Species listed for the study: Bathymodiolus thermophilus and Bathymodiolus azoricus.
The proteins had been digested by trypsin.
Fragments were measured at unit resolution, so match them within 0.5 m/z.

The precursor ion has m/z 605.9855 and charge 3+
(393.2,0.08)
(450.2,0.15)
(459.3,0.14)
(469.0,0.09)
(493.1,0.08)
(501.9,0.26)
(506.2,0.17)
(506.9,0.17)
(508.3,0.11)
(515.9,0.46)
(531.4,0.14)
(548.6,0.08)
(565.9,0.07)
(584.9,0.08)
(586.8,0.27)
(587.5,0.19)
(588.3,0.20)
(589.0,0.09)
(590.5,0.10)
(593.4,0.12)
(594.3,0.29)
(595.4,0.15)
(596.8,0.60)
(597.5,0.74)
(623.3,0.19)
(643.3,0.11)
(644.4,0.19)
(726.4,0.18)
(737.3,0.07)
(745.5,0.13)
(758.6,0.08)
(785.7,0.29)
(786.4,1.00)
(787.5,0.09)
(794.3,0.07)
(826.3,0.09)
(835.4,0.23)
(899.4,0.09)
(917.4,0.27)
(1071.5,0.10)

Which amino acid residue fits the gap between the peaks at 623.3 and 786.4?
The separation is 163.1, consistent with tyrosine (Y) at residue mass 163.1.

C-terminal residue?
Lysine (K)

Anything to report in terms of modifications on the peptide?
No, none to report.

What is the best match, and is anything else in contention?
* SKDTVITGDIYDYVVK [0.99]

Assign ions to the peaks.
| m/z | ion |
|---|---|
| 450.2 | y7++ or b9-H2O++ |
| 459.3 | b9++ |
| 506.9 | b10-H2O++ |
| 508.3 | y4+ |
| 515.9 | b10++ |
| 531.4 | b5+ |
| 586.8 | y10++ |
| 588.3 | b11-H2O++ |
| 597.5 | b11++ |
| 623.3 | y5+ |
| 643.3 | y11++ |
| 644.4 | b6+ |
| 745.5 | b7+ |
| 786.4 | y6+ |
| 787.5 | y6+ iso1 |
| 835.4 | b15++ |
| 899.4 | y7+ or b9-H2O+ |
| 917.4 | b9+ |
| 1071.5 | y9+ |

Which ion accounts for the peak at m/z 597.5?
m/z: 597.5 | Ion: b11++ | Description: the first 11 residues (SKDTVITGDIY), charge 2+